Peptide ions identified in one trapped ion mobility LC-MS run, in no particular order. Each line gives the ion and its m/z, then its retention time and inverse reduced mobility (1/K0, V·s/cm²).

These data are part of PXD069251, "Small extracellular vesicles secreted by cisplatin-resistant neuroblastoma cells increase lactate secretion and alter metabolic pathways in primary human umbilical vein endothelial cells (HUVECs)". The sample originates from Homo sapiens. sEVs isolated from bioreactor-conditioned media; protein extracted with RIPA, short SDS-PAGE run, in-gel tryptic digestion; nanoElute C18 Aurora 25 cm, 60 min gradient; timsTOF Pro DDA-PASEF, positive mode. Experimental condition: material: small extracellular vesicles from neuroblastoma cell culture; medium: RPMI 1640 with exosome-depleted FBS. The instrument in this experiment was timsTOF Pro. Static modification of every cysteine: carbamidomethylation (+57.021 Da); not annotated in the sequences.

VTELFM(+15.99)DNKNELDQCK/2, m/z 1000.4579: 23.7 min, 1/K0 1.158
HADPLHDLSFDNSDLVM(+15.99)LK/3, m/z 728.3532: 39.6 min, 1/K0 0.921
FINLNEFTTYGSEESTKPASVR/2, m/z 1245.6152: 38.0 min, 1/K0 1.323
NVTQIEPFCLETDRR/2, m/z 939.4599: 31.8 min, 1/K0 1.112
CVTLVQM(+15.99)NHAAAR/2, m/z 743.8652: 12.4 min, 1/K0 1.007
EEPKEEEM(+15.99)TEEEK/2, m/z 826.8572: 9.3 min, 1/K0 1.058
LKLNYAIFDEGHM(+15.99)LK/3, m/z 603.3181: 32.4 min, 1/K0 0.898
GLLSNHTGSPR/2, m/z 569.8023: 11.5 min, 1/K0 0.927
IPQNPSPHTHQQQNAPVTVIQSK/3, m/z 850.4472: 16.2 min, 1/K0 0.945
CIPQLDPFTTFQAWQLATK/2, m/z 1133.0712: 57.8 min, 1/K0 1.226
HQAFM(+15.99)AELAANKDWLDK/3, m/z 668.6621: 28.8 min, 1/K0 0.919
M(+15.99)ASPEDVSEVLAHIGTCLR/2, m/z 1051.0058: 46.4 min, 1/K0 1.265
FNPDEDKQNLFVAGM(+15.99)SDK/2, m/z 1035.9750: 25.3 min, 1/K0 1.156
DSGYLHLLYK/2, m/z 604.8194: 33.4 min, 1/K0 0.906
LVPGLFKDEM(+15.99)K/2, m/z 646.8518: 24.0 min, 1/K0 0.951
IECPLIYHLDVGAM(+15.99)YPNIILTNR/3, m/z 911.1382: 49.2 min, 1/K0 0.987
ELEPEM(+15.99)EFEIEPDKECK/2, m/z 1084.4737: 29.5 min, 1/K0 1.155
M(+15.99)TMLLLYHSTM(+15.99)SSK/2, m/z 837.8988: 26.3 min, 1/K0 1.126
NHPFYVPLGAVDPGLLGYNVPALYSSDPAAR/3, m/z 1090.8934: 54.2 min, 1/K0 1.050
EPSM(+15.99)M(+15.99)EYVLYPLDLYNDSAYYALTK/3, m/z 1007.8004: 56.1 min, 1/K0 1.022
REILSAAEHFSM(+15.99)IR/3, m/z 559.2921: 24.8 min, 1/K0 0.869
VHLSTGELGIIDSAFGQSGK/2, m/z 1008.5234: 41.1 min, 1/K0 1.184
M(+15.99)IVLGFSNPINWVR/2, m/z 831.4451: 52.1 min, 1/K0 1.048
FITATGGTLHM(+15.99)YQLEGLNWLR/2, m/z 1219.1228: 46.4 min, 1/K0 1.347
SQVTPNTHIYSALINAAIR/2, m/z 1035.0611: 40.7 min, 1/K0 1.187
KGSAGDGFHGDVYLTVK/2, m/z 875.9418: 22.2 min, 1/K0 1.097
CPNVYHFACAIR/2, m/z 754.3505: 26.3 min, 1/K0 1.057
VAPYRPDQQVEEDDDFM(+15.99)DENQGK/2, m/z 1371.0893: 23.5 min, 1/K0 1.237
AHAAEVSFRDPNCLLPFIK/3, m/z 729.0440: 39.9 min, 1/K0 0.893
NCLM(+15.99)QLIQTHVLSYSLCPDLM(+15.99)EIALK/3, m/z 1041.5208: 53.9 min, 1/K0 1.043
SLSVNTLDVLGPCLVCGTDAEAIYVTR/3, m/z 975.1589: 54.2 min, 1/K0 1.097
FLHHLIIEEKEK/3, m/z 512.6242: 16.8 min, 1/K0 0.801
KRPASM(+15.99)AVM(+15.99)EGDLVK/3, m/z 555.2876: 11.7 min, 1/K0 0.795
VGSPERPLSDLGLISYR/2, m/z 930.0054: 36.9 min, 1/K0 1.124
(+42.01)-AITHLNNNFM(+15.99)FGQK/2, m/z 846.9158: 29.5 min, 1/K0 1.069
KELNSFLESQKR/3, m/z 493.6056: 15.3 min, 1/K0 0.794
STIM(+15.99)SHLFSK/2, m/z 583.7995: 17.9 min, 1/K0 0.895